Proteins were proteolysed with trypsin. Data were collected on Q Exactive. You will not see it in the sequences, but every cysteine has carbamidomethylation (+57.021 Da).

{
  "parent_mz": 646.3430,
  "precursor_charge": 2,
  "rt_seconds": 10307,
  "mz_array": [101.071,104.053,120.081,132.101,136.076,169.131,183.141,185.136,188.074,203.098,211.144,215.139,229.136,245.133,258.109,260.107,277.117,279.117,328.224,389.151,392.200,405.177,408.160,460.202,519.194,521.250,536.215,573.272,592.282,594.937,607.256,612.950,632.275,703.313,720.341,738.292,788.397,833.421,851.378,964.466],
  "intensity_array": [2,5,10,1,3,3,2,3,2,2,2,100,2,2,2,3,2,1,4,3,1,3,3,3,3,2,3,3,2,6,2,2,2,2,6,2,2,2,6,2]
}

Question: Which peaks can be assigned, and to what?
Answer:
Imm-Q	101.071
Imm-M	104.053
Imm-F	120.081
int LP	211.144
y2	215.139
int MI	245.133
int QE	258.109
int MQ	260.107
int EF	277.117
int FM	279.117
y3	328.224
int MQE	389.151
int FMI	392.200
int QEF	405.177
int EFM	408.160
int MQEF	536.215
b5	573.272
b6-NH3	703.313
b6	720.341
b7	851.378
b8	964.466

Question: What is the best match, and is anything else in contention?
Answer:
1) LAMQEFMILPV [0.99]

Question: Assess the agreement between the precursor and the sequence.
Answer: The calculated value is m/z 646.3431, and the resulting error is -0.1 ppm.

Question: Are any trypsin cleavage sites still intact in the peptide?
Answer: Zero.

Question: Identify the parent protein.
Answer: Gamma-enolase (ENO2, P09104), residues 163 to 173 (shared; other genes: 2).

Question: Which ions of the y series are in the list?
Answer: y2 and y3.